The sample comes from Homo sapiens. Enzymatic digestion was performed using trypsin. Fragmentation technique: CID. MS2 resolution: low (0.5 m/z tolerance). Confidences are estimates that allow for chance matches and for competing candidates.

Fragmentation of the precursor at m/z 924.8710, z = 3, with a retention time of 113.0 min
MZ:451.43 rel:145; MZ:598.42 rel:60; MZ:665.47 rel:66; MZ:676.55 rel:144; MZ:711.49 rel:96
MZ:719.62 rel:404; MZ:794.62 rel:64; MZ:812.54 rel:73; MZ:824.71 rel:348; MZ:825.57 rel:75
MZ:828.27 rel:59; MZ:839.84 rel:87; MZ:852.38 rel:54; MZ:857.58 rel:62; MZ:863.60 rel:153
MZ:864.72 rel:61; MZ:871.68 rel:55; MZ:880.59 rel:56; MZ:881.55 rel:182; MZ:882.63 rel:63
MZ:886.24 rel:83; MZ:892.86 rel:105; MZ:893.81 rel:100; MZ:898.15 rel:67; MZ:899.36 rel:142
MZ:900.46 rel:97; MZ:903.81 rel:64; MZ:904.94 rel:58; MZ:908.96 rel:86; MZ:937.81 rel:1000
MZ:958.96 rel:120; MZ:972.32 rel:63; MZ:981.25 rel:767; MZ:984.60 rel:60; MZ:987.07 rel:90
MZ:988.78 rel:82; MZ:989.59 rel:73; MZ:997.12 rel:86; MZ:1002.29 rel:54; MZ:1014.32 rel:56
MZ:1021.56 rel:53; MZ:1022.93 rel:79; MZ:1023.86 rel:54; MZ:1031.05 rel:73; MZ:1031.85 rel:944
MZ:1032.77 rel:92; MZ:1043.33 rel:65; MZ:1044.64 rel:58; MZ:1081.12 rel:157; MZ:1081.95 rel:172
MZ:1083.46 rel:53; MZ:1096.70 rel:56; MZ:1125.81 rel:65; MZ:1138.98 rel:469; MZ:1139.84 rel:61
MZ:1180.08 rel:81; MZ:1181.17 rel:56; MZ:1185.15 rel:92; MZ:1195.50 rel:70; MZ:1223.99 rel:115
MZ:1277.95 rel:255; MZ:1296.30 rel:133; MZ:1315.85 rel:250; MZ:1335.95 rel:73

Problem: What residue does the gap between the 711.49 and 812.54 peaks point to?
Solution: The gap is 101.05, which matches threonine (T), residue mass 101.05.

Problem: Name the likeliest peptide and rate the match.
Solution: IAAAGLDVTSPEPLPTNHPLLTLK(tmtpro)
Certainty: near certain

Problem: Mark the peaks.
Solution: y1 (451.43) | y3 (665.47) | y6 (988.78) | y10^2+ (719.62) | y14^2+ (937.81) | y15^2+ (981.25) | y16^2+ (1031.85) | y17^2+ (1081.12) | y18^2+ (1138.98) | y19^2+ (1195.50) | y20^2+ (1223.99) | y22^3+ (863.60) | b8 (711.49) | b9 (812.54) | b10 (899.36) | b14 (1335.95) | b18^2+ (892.86) | y12^2+ or b17^2+ (824.71) | b10-18 or y23-18^3+ (881.55) | b10 isotope (900.46)